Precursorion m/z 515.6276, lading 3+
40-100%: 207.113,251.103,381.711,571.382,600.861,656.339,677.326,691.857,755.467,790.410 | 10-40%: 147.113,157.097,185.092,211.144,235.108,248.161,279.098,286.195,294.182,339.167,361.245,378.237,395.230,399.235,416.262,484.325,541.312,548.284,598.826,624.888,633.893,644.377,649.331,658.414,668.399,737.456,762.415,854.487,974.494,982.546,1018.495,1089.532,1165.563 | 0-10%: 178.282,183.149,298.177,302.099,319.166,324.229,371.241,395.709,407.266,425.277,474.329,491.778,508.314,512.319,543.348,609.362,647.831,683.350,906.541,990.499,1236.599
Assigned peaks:
677.326	b5
755.467	y7
571.382	y5
790.410	b6
251.103	a2
378.237	y7^2+
633.893	y11^2+
658.414	y6
762.415	a6
147.113	y1
248.161	y2
286.195	y5^2+
649.331	a5
361.245	y3
737.456	y7-H2O
211.144	int LP
395.230	int LPSP
624.888	y11-H2O^2+
279.098	b2
339.167	b5^2+
548.284	b4
185.092	int PS
157.097	int PS-CO
974.494	b8
399.235	int LRE
508.314	int PSPLI
324.229	int PLI
512.319	int LREL
474.329	y4
395.709	b6^2+
183.149	int LP-CO
609.362	int PSPLIT
298.177	int LPS
425.277	int PLIT
Hits: {"DYLRELPSPLITK": "99%"}
Mods: none | Precursor error: -0.0 ppm | Matched intensity: 55% | Bonds covered: 10 of 12 | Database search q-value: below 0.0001 | Neutral mass: 1543.861 Da | Order not fixed by the main ion series: D1-Y2, L3-R4

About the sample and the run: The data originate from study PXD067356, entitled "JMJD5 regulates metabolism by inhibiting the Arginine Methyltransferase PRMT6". Organisms in this study: Homo sapiens and Mus musculus. Experimental condition: genotype: JMJD5 wild type. The enzyme used for digestion was trypsin. Spectra were acquired by HCD fragmentation; the instrument was Orbitrap Fusion Lumos.